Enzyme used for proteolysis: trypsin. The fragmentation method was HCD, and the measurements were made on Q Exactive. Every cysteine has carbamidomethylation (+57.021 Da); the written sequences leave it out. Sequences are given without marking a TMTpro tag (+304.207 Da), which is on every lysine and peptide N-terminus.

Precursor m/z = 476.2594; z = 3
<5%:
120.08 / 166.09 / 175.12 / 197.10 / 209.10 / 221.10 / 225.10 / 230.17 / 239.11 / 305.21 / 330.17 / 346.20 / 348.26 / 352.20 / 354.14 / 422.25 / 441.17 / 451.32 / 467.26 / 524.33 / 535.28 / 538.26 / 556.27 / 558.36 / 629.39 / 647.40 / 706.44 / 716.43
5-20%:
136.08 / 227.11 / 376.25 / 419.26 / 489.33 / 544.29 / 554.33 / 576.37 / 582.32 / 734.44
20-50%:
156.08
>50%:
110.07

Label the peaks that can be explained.
y1 +H = 156.08, y2 +A = 227.11, y5 +TDL = 556.27, b1 +A = 376.25, b2 +L = 489.33, b3 +S = 576.37, b4 +A = 647.40, b5 +S = 734.44, b8²⁺ +HTD = 544.29, y2-H2O = 209.10, y5-H2O = 538.26, b3-H2O = 558.36, b4-H2O = 629.39, b5-H2O = 716.43, b8-H2O²⁺ = 535.28, a1 = 348.26, a5 = 706.44, int SH-CO = 197.10, int HT-H2O = 221.10, int SH = 225.10, int HT = 239.11, int TDL = 330.17, int HTD = 354.14, int SHTD = 441.17, Imm-H = 110.07, cleaved tag = 305.21

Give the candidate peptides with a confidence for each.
{"ALSASHTDLAH": 0.99}

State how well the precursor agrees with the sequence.
Referenced to the computed m/z of 476.2585, the error is +1.9 ppm.